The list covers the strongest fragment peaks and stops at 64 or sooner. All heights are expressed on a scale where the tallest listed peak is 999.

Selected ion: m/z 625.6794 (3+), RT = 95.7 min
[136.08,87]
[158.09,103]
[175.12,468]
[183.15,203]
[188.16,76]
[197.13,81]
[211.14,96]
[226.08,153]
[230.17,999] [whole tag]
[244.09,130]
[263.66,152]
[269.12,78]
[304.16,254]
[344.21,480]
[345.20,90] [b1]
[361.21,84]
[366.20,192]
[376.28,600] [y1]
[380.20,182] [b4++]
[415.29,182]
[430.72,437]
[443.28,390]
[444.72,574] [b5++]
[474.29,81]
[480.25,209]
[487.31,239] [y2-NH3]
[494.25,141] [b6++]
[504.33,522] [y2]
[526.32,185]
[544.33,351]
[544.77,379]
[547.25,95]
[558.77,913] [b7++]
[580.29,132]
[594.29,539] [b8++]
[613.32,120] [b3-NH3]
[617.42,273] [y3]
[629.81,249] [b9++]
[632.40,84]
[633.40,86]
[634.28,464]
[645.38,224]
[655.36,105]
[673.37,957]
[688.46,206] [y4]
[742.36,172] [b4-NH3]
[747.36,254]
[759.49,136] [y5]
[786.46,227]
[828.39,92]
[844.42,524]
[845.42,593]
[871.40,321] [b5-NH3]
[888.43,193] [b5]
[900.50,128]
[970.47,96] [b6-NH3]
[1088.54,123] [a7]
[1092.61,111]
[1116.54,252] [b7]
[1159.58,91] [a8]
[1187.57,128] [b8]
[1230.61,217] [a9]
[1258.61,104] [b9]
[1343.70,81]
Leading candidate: [+229.1629]-DREEEVEAALQK[+229.1629]
Assignment confidence: 99%
Modified residues: a TMT 6/10/11-plex tag on the N-terminus and a TMT 6/10/11-plex tag on K12; Precursor error: +0.7 ppm; Matched intensity: 45%; Cleavages seen: 9 of 11; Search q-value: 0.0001; Observed mass: 1874.016 Da
Apparently also in the isolation window: [+229.1629]-NVTELNEPLSNEER/3 at m/z 624.99, with 175.12 is y1, 304.16 is y2, 443.28 is b2, 544.33 is b3, 547.25 is y4, 634.28 is y5, 673.37 is b4, 747.36 is y6, 786.46 is b5, 844.42 is y7, 900.50 is b6

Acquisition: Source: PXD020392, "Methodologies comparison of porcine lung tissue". The sample analysed here came from Sus scrofa domesticus. Recorded for this sample: material: lung tissue; tmt mix: control and hydrogen sulfide inhalation lung samples; fraction: fraction 4. Digest: trypsin. Instrument: Orbitrap Fusion Lumos; fragmentation: HCD.